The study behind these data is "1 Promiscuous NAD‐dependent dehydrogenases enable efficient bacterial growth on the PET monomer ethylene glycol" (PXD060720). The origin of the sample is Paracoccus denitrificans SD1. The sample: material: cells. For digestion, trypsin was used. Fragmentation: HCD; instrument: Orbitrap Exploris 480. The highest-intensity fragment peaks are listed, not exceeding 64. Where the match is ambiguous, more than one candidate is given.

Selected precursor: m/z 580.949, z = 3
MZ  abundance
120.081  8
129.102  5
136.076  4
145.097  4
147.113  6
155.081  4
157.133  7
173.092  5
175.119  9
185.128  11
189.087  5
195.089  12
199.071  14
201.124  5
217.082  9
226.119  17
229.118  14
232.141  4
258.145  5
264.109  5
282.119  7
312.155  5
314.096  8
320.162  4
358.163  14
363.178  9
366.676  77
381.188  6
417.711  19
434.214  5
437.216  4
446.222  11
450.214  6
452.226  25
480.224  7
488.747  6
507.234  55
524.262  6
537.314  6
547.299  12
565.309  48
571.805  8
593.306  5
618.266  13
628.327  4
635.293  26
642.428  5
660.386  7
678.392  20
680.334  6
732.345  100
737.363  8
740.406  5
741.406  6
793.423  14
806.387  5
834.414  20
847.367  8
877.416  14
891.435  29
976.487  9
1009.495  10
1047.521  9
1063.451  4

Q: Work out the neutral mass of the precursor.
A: The m/z less the proton mass (1.00728), all multiplied by 3, is 1739.825 Da.

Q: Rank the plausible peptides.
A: GHSVALLDTDPQGSMGR (confidence 0.99)

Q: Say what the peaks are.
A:
* 732.345 = y7+
* 366.676 = y7++
* 507.234 = y5+
* 565.309 = b6+
* 635.293 = y6+
* 452.226 = b5+
* 678.392 = b7+
* 226.119 = int(PQ)
* 793.423 = b8+
* 229.118 = int(LD)
* 358.163 = y7-NH3++
* 199.071 = int(DT-H2O)
* 618.266 = y6-NH3+
* 195.089 = b2+
* 547.299 = b6-H2O+
* 185.128 = int(AL)
* 1009.495 = b10+
* 175.119 = y1+
* 363.178 = y3+
* 217.082 = int(DT)
* 847.367 = y8+
* 282.119 = b3+
* 157.133 = int(AL-CO)
* 660.386 = b7-H2O+
* 450.214 = y4+
* 537.314 = a6+
* 381.188 = b4+
* 264.109 = b3-H2O+
* 434.214 = b5-H2O+
* 201.124 = int(LD-CO)
* 189.087 = int(DT-CO)
* 258.145 = int(SVA)
* 1063.451 = y10+
* 232.141 = y2+

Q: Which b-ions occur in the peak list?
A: b2, b3, b4, b5, b6, b7, b8 and b10.

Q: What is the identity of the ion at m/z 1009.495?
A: You are looking at b10+ at m/z 1009.495, which corresponds to the first 10 residues (GHSVALLDTD), charge 1+.